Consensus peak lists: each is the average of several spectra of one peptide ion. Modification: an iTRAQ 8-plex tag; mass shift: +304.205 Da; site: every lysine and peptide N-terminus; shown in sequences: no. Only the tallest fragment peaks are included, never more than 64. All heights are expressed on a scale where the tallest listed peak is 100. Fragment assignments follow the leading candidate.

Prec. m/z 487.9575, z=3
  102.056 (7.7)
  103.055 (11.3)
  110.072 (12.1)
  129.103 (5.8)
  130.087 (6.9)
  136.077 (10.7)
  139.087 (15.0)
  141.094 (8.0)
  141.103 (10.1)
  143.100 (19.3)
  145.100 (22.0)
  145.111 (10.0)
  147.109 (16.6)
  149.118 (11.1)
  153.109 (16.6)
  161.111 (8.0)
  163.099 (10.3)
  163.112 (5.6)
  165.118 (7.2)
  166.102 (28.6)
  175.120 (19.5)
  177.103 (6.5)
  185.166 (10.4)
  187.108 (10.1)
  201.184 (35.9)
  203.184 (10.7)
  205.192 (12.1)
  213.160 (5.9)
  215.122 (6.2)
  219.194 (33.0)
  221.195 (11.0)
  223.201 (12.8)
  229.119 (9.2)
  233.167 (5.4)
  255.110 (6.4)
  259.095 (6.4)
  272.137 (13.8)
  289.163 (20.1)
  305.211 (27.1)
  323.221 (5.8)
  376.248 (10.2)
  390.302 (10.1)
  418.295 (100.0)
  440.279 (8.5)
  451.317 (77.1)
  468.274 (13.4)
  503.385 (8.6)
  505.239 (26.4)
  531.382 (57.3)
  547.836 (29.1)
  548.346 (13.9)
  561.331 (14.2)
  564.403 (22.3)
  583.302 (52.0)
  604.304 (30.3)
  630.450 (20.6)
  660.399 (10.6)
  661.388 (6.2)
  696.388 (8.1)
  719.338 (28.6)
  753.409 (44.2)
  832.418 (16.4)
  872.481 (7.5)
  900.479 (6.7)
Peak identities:
mz,ion
418.295,b(1)
531.382,b(2)
604.304,y(5)
719.338,y(6)
305.211,tag ion
505.239,y(4)
630.450,b(3)
289.163,y(2)
175.120,y(1)
832.418,y(7)
272.137,y(2)-NH3
390.302,a(1)
503.385,a(2)
102.056,immonium E
Best candidate: IIVIDVSENR
Match confidence: firm, 99%
PTMs: only the fixed ones; Molecular formula: C57[13C]7H112N17[15N]O20

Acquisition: The material is from Escherichia coli. Fragmented using HCD.